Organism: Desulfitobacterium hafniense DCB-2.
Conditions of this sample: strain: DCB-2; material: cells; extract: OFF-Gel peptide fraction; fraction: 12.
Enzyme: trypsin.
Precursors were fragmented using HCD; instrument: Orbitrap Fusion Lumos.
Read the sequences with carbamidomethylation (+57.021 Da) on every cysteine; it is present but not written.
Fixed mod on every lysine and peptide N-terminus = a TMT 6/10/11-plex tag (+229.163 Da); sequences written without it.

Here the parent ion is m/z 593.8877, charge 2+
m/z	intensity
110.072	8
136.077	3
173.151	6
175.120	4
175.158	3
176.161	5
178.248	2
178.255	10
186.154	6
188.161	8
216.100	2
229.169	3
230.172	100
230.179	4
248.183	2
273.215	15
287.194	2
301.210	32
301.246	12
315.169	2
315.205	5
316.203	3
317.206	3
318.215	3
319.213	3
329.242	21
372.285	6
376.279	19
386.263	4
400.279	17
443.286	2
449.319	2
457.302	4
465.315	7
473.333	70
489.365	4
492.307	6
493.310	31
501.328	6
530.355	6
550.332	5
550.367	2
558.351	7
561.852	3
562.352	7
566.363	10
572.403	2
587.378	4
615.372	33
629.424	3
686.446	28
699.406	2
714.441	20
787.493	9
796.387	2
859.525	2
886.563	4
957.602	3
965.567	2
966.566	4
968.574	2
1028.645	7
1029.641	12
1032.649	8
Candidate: GINTVPK, 50% / GITNVPK, 45%
Measured neutral mass: 1185.761 Da
Explained peaks for the first candidate: 230.17 [cleaved tag], 287.19 [b1], 315.17 [int. NTV], 372.29 [a2], 376.28 [y1], 400.28 [b2], 473.33 [y2], 572.40 [y3], 587.38 [a4], 615.37 [b4], 686.45 [a5], 714.44 [b5], 787.49 [y5]